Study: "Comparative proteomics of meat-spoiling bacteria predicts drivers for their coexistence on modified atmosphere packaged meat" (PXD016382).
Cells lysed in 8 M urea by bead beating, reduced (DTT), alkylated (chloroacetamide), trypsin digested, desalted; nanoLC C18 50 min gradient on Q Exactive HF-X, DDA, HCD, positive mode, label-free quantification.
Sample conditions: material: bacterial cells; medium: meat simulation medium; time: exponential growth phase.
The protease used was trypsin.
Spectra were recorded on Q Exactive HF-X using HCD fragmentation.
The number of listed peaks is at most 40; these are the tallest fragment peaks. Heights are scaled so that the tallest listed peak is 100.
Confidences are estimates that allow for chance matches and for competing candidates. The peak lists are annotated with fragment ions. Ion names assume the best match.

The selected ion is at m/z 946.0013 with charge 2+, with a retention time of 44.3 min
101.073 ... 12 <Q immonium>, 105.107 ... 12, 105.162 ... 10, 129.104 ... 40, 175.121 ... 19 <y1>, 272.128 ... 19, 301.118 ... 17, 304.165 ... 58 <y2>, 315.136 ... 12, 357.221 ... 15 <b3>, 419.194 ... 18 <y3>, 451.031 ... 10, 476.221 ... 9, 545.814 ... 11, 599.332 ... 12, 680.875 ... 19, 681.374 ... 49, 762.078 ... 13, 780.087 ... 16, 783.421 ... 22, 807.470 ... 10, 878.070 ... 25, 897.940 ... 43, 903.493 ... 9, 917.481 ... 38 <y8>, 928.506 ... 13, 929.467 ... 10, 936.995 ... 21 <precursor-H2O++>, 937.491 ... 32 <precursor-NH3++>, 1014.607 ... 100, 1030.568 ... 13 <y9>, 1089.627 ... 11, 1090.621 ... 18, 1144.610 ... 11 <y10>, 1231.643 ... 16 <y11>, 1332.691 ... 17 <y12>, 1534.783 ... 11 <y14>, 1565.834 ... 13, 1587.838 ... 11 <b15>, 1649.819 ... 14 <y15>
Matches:
- KIDTTTSNLGSQLIDER, 0.99
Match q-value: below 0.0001; Source protein: beta-galactosidase (KIJ07_03310, A0ABS7V254); Location: 263-279; Organism: Leuconostoc gelidum; Precursor neutral mass: 1889.988 Da; Order taken from the database: K1-I2, G10-I14